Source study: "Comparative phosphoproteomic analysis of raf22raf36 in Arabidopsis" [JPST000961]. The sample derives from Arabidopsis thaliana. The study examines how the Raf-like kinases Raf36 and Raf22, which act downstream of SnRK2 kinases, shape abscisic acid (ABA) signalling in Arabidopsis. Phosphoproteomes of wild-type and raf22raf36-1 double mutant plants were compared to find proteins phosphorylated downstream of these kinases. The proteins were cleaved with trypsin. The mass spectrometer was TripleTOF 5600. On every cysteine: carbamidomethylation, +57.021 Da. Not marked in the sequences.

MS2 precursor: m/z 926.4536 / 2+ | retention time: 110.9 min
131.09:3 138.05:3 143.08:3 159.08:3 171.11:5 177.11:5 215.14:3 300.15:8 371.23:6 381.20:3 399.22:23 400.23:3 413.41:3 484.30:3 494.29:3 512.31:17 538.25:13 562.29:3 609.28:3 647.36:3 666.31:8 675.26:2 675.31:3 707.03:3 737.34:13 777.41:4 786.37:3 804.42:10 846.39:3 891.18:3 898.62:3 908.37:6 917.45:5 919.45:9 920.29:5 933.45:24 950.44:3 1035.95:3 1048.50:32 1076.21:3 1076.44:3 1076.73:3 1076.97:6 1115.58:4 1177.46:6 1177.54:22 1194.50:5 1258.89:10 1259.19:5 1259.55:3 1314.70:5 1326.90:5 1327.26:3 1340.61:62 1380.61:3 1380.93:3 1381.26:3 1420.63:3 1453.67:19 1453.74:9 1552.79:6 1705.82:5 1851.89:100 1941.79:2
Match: GIEVIYEDPVAGADFEK, 99%
Modifications: none
Elemental formula: C84H126N18O29
Calculated monoisotopic mass: 1850.8938 Da
Precursor mass error: -0.6 ppm
Explained intensity: 70%
Cleavages seen: 12 of 16
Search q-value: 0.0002
Fragment assignments:
131.09 3 none
138.05 3 none
143.08 3 none
159.08 3 none
171.11 5 b2+
177.11 5 none
215.14 3 none
300.15 8 b3+
371.23 6 a4+
381.20 3 none
399.22 23 b4+
400.23 3 none
413.41 3 none
484.30 3 none
494.29 3 b5-H2O+
512.31 17 b5+
538.25 13 y4+
562.29 3 none
609.28 3 y5+
647.36 3 none
666.31 8 y6+
675.26 2 none
675.31 3 none
707.03 3 none
737.34 13 y7+
777.41 4 none
786.37 3 none
804.42 10 b7+
846.39 3 none
891.18 3 none
898.62 3 none
908.37 6 none
917.45 5 prec-H2O++
919.45 9 b8+
920.29 5 none
933.45 24 y9+
950.44 3 none
1035.95 3 none
1048.50 32 y10+
1076.21 3 none
1076.44 3 none
1076.73 3 none
1076.97 6 none
1115.58 4 b10+
1177.46 6 none
1177.54 22 y11+
1194.50 5 none
1258.89 10 none
1259.19 5 none
1259.55 3 none
1314.70 5 none
1326.90 5 none
1327.26 3 none
1340.61 62 y12+
1380.61 3 none
1380.93 3 none
1381.26 3 none
1420.63 3 none
1453.67 19 y13+
1453.74 9 none
1552.79 6 none
1705.82 5 b16+
1851.89 100 prec+
1941.79 2 none